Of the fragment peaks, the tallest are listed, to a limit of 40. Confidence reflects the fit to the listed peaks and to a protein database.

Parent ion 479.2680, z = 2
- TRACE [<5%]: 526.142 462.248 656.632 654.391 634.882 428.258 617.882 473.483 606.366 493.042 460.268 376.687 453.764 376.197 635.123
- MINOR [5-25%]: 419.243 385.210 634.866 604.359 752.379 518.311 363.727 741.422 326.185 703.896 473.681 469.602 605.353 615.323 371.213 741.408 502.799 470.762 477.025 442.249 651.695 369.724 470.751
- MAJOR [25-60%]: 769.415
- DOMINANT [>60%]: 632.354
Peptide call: RYVVNHLG (prob. 0.98)
Mods: none; Formula: C43H68N14O11; Theoretical neutral mass: 956.5192 Da; Precursor error: +2.3 ppm; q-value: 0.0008; Neutral mass: 956.521 Da
Assigned peaks: 326.185 -> y3 | 385.210 -> b6(2+) | 419.243 -> b3 | 470.751 -> parent-NH3(2+) | 518.311 -> b4 | 604.359 -> a5 | 615.323 -> b5-NH3 | 632.354 -> b5 | 741.422 -> a6 | 769.415 -> b6

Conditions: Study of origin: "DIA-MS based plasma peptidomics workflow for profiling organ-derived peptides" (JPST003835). This sample is of Mus musculus origin. Conditions of this sample: material: liver; extract: endogenous peptide extract. Was there a digestion step? No, the peptides were measured without protease treatment. Data acquired on timsTOF HT.